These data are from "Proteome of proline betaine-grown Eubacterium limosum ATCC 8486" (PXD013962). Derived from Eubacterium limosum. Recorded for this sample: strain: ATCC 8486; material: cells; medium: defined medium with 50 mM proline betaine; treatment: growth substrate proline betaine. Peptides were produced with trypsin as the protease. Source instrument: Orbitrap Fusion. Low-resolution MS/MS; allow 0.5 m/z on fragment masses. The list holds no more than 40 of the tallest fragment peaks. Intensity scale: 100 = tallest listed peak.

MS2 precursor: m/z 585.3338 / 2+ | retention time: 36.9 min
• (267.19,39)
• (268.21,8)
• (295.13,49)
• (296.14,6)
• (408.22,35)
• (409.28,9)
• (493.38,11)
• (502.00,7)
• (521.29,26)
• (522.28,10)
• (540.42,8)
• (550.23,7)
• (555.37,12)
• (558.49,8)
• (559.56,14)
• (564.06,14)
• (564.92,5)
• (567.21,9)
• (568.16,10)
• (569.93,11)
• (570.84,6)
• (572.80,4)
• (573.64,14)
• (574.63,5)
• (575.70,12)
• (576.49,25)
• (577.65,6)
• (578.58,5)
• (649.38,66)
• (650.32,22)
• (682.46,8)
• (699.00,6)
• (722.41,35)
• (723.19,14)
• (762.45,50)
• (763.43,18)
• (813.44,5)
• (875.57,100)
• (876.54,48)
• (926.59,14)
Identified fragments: a2 267.19, b2 295.13, b3 408.22, b3 iso1 409.28, b4 521.29, b4 iso1 522.28, precursor-H2O++ 576.49, y5 649.38, y5 iso1 650.32, y6 762.45, y7 875.57, y7 iso1 876.54
Match: FFLLPYLEK - 90%
Molecular formula: C61H88N10O13; Theoretical neutral mass: 1168.6532 Da; Precursor error: -0.2 ppm; Intensity explained: 63%; Bond coverage: 3 of 8; Residues whose order the peaks leave open: P5-K9